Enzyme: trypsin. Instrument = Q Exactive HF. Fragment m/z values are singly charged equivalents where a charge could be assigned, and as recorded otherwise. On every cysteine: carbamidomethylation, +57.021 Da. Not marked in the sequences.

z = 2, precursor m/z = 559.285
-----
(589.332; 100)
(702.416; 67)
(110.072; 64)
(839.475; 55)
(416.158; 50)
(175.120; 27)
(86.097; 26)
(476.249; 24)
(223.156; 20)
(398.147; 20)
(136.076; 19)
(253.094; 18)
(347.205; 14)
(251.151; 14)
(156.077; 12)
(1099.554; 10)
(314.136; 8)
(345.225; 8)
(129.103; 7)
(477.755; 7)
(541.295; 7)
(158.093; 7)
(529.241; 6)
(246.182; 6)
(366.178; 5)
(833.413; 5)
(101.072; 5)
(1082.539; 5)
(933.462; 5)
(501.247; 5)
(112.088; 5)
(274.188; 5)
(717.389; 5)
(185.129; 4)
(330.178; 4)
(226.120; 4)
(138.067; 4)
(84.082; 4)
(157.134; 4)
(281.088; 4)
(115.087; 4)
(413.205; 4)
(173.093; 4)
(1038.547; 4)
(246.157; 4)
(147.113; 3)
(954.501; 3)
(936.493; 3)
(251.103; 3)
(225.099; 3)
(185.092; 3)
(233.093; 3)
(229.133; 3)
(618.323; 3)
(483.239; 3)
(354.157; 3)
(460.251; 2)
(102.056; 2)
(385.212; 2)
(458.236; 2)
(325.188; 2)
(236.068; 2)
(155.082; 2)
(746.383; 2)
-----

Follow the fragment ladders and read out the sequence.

The 2+ precursor ion, m/z 559.285, has neutral mass 1116.555 Da.

y series, read from the C-terminus, beginning at water plus a proton (19.018):
y1 175.120: +156.102 = R
y2 246.157: +71.037 = A
y3 347.205: +101.048 = T
y4 476.249: +129.044 = E
y5 589.332: +113.083 = L/I
y6 702.416: +113.084 = L/I
y7 839.475: +137.059 = H
y8 954.501: +115.026 = D
The whole peptide (MH+) lies 163.06 above the last y ion, matching Y

The b-ion series, read from the N-terminus, with a start of 1.007 (one proton):
b? 416.158: +415.151 = an unassigned stretch
b? 529.241: +113.083 = L/I

Calculated mass 1116.556 Da; matched peptide YDHILETAR. The mass differences alone cannot distinguish L from I.

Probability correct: 99%
Peak identities: 175.120 y1 +R, 246.157 y2 +A, 347.205 y3 +T, 476.249 y4 +E, 589.332 y5 +L, 702.416 y6 +I, 839.475 y7 +H, 954.501 y8 +D, 477.755 y8²⁺, 416.158 b3 +YDH, 529.241 b4 +I, 158.093 y1-NH3, 229.133 y2-NH3, 330.178 y3-NH3, 458.236 y4-H2O, 936.493 y8-H2O, 398.147 b3-H2O, 251.103 a2, 501.247 a4, 155.082 internal TA-H2O, 173.093 internal TA, 223.156 internal HI-CO, 225.099 internal DH-CO, 251.151 internal HI, 253.094 internal DH, 366.178 internal DHI, 86.097 imm(L/I), 102.056 imm(E), 110.072 imm(H), 112.088 imm(R-NH3), 136.076 imm(Y)